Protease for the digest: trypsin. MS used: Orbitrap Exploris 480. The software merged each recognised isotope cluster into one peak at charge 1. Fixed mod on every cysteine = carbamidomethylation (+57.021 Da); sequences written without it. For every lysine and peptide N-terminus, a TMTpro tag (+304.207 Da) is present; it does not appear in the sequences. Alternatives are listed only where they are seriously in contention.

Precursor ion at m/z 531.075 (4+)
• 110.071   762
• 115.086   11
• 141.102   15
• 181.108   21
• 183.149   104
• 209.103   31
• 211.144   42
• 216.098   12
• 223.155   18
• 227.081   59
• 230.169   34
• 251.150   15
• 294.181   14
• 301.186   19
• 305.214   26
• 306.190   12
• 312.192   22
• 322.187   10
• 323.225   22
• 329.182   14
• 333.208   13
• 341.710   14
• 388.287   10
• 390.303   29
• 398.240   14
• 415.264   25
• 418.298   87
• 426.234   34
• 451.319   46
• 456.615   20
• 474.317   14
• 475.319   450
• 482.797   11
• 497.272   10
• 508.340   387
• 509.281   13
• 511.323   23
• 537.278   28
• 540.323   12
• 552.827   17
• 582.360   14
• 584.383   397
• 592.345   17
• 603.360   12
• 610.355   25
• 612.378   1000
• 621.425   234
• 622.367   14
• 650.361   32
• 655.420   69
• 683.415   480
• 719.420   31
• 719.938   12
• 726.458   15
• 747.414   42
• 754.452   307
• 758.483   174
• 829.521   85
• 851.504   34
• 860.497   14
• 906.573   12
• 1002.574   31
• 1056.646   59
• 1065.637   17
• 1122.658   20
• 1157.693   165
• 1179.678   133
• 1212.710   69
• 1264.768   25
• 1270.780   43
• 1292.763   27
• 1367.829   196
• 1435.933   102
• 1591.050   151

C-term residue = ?
Lysine, i.e. K.

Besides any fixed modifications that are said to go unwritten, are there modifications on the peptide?
The answer is no.

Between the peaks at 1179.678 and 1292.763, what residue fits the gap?
A residue mass of 113.084, that of leucine or isoleucine (L/I), matches the observed gap of 113.085.

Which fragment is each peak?
y1 = 451.319 | y2 = 508.340 | y3 = 621.425 | y4 = 758.483 | y5 = 829.521 | y5++ = 415.264 | y8 = 1056.646 | y9 = 1157.693 | y10 = 1270.780 | y11 = 1367.829 | y11+++ = 456.615 | y12++ = 719.938 | b1 = 418.298 | b2 = 475.319 | b3 = 612.378 | b4 = 683.415 | b5 = 754.452 | b6 = 851.504 | b7++ = 482.797 | b8 = 1065.637 | b9 = 1122.658 | b10 = 1179.678 | b11 = 1292.763 | b4-H2O++ = 333.208 | b9-H2O++ = 552.827 | a1 = 390.303 | a3 = 584.383 | a4 = 655.420 | a5 = 726.458 | a11 = 1264.768 | internal HA-CO = 181.108 | internal PL-CO = 183.149 | internal HA = 209.103 | internal PL = 211.144 | internal TGG = 216.098 | internal HL-CO = 223.155 | internal HL = 251.150 | internal PLT-H2O = 294.181 | internal PLT = 312.192 | internal IAH = 322.187 | internal LTGG = 329.182 | internal PLTGG = 426.234 | Imm-H = 110.071 | tag ion = 305.214

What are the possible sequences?
IGHAAPLTGGIAHLGK (prob. 0.99)

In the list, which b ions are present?
b1, b2, b3, b4, b5, b6, b7, b8, b9, b10 and b11.

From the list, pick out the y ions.
y1, y2, y3, y4, y5, y8, y9, y10, y11 and y12.

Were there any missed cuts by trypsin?
It has none.

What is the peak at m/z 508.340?
The ion y2 accounts for m/z 508.340: the last 2 residues (GK), charge 1+.